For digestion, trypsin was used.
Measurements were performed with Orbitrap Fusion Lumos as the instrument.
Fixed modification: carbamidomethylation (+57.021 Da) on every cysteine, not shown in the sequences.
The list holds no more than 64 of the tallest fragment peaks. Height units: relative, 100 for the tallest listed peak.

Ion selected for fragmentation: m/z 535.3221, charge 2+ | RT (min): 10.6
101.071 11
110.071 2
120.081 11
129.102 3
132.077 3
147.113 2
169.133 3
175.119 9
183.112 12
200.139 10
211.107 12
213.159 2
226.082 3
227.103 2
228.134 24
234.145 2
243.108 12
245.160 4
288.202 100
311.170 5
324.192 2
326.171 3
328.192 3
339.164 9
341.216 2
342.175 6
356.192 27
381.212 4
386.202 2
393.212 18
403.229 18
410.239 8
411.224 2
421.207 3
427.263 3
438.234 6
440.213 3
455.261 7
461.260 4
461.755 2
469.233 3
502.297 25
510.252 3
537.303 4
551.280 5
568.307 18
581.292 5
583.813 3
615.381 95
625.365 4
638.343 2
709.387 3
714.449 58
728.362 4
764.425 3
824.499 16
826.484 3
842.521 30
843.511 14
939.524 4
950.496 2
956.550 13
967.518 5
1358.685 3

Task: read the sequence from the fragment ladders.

For precursor m/z 535.3221 and charge 2+: neutral mass 1068.630 Da.

y ladder as read from the C-terminus, with water plus a proton (19.018) as the base:
y1 175.119: +156.101 = R
y2 288.202: +113.083 = L/I
y3 403.229: +115.027 = D
y4 502.297: +99.068 = V
y5 615.381: +113.084 = L/I
y6 714.449: +99.068 = V
y8 956.550: +242.101 = a mass that would fit N + Q
Spacing between the final y ion and MH+: 113.09 = L/I

b series | from N-terminus | start H+ (1.007):
b2 228.134: +227.127 = a mass that would fit A + R, or L/I + N, or Q + V
b3 356.192: +128.058 = Q
b4 455.261: +99.069 = V

From b 228.134, y 956.550 and the neutral mass: 114.04 = N

The match is LNQVLVDIR (calculated mass 1068.629 Da). These steps cannot tell L from I.

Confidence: 99%
Marked peaks:
101.071,immonium Q
175.119,y1
200.139,a2
211.107,b2-NH3
213.159,VL internal
228.134,b2
243.108,NQ internal
288.202,y2
339.164,b3-NH3
341.216,QVL internal
342.175,NQV internal
356.192,b3
386.202,y3-NH3
403.229,y3
427.263,a4
438.234,b4-NH3
455.261,b4
502.297,y4
615.381,y5
714.449,y6
764.425,b7-H2O
824.499,y7-H2O
939.524,y8-NH3
956.550,y8